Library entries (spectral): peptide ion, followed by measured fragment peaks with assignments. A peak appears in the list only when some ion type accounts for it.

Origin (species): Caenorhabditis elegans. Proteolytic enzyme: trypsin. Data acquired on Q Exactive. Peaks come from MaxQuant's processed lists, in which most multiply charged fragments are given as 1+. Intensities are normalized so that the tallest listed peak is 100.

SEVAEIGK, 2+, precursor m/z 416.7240
143.1180 8 internal VA-CO
147.1128 38 y1
171.1128 16 internal VA
186.1238 11 y2-H2O
187.1074 4 y2-NH3
189.0871 100 a2
201.0874 9 internal AE
204.1340 45 y2
215.1391 6 internal EI-CO
217.0819 86 b2
243.1342 3 internal EI
282.1458 2 internal EVA-H2O
300.1550 32 internal EVA
316.1488 5 b3
317.2184 38 y3
413.2368 3 internal VAEI
428.2494 7 y4-H2O
446.2616 18 y4
517.2971 50 y5
616.3668 80 y6
Confidence: 0.99